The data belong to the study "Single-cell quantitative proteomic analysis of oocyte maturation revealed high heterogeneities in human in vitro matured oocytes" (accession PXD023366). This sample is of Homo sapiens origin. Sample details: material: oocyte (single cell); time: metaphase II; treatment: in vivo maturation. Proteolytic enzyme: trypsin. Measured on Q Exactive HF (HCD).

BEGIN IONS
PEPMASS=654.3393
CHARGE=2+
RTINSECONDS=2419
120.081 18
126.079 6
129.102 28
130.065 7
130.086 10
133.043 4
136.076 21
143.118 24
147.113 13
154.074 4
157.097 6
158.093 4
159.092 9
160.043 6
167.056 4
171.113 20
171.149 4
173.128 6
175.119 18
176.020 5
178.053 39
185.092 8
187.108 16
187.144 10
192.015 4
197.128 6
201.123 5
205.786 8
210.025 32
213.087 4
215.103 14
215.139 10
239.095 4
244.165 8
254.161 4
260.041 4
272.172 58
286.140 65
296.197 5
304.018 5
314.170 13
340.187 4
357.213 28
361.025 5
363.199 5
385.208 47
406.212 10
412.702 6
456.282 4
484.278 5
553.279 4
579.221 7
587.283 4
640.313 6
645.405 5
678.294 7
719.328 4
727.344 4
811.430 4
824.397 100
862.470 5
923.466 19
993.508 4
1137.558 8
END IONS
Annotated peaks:
mz,ion
147.113,y1
406.212,y3
553.279,y4
640.313,y5
727.344,y6
824.397,y7
412.702,y7^2
923.466,y8
1137.558,y10
171.113,b2
286.140,b3
385.208,b4
484.278,b5
129.102,y1-H2O
130.086,y1-NH3
143.118,a2
357.213,a4
456.282,a5
157.097,int PS-CO
185.092,int PS
187.108,int VD-CO
197.128,int VP
215.103,int VD
296.197,int VVP
314.170,int VDV
579.221,int PSSFC[+57.0215]
678.294,int PSSFC[+57.0215]V
120.081,imm(F)
133.043,imm(C(cam))
Peptide candidates:
#1 AVDVVPSSFC[+57.0215]VK | near certain
Mods: carbamidomethylation on C10 | Elemental formula: C58H94N14O18S | Precursor error: +3.8 ppm | Bonds covered: 9 of 11 | Source protein: NACHT, LRR and PYD domains-containing protein 2 (NLRP2, Q9NX02) | Residues: 634-645 | Cleavage: one end was not made by the enzyme